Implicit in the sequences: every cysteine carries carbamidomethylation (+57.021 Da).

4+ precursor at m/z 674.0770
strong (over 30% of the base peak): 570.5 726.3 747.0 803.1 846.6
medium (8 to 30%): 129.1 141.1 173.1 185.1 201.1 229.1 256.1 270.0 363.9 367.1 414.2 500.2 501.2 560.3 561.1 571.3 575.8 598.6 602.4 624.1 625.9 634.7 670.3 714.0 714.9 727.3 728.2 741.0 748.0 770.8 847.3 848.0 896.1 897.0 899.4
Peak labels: 500.2 (y4) | 726.3 (y6 +PE) | 363.9 (y6²⁺) | 670.3 (y12²⁺) | 714.0 (y13²⁺ +S) | 899.4 (y16²⁺ +NEQ) | 747.0 (y20³⁺) | 803.1 (y22³⁺ +PA) | 201.1 (b2 +EA) | 270.0 (b3-H2O) | 367.1 (b4-H2O) | 173.1 (a2) | 570.5 (b11²⁺ or y10²⁺) | 634.7 (b12²⁺ or y11²⁺) | 727.3 (y6 13C)
Suggested sequence: EASPAPTNKNEQSAEPTSKPEPMPR - 90%
Calculated monoisotopic mass: 2692.2763 Da
Explained intensity: 51%
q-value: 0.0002
Species: Drosophila melanogaster
Neutral mass: 2692.279 Da
Stretches of unproven order: E1-A2, P4-A5, P6-K9, N10-Q12, A14-K19, P20-E21, P22-R25

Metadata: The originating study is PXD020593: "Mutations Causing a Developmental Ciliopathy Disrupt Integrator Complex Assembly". Organisms in this study: Drosophila melanogaster and Homo sapiens. Enzymatic digestion was performed using trypsin. Mass spectrometer: Orbitrap Fusion. Fragment masses are of low resolution, good to about 0.5 m/z.